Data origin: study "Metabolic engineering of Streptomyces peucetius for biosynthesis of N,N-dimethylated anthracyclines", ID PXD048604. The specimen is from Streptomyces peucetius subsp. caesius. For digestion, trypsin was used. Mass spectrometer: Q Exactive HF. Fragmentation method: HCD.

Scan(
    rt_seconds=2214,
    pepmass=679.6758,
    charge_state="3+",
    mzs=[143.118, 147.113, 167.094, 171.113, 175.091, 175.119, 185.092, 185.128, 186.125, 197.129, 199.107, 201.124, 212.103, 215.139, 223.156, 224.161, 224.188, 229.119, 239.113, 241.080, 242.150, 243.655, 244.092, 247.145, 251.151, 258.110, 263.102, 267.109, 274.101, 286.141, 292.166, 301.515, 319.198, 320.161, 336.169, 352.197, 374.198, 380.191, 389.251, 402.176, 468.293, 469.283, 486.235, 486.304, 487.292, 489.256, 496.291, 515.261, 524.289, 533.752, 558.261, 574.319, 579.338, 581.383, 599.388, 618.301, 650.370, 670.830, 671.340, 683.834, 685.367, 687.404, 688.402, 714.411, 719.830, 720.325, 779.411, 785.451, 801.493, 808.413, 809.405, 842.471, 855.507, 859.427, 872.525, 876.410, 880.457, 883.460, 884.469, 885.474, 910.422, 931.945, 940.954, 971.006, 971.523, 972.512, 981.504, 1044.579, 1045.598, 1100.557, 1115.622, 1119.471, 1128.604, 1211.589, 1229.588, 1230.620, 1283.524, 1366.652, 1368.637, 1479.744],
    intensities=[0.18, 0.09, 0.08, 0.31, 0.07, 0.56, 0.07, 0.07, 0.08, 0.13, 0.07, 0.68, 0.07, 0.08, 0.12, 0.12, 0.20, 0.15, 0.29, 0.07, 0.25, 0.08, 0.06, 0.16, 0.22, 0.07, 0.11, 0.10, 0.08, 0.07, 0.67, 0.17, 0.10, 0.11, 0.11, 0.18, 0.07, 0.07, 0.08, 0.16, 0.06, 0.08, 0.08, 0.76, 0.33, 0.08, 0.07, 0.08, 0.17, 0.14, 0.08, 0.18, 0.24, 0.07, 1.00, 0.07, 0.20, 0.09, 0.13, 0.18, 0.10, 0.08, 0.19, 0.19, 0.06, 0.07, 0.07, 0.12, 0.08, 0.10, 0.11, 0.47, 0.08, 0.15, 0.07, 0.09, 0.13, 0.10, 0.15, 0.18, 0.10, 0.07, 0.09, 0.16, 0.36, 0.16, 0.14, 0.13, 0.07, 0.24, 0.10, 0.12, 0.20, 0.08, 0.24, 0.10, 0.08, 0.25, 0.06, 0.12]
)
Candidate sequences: {"(cam)-VYTHLHEEEGADLPTIR": 0.85}
Mods: carbamidomethylation on the N-terminus
Mass error: +4.5 ppm
Matched intensity: 59%
Cleavages seen: 14 of 16
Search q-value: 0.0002
Species: Streptomyces peucetius
Precursor neutral mass: 2036.006 Da
Stretches of unproven order: T3-H4, T15-I16
Peaks accounted for: 171.113 (PT-CO internal), 175.119 (y1), 186.125 (y3-H2O 2+), 197.129 (TI-H2O internal), 199.107 (PT internal), 201.124 (DL-CO internal), 215.139 (TI internal), 223.156 (HL-CO internal), 229.119 (DL internal), 239.113 (TH internal), 243.655 (y4 2+), 244.092 (GAD internal), 251.151 (HL internal), 258.110 (EGA internal), 267.109 (HE internal), 292.166 (a2), 320.161 (b2), 352.197 (THL internal), 380.191 (LHE internal), 389.251 (y3), 402.176 (YTH internal), 468.293 (y4-H2O), 469.283 (y4-NH3), 486.304 (y4), 489.256 (THLH internal), 515.261 (YTHL internal), 533.752 (b8 2+), 558.261 (b4), 581.383 (y5-H2O), 599.388 (y5), 671.340 (b5), 683.834 (y12 2+), 714.411 (y6), 785.451 (y7), 808.413 (b6), 842.471 (y8), 859.427 (y15 2+), 931.945 (b16 2+), 940.954 (y16 2+), 971.523 (y9), 1100.557 (y10), 1211.589 (y11-H2O), 1229.588 (y11), 1366.652 (y12), 1479.744 (y13)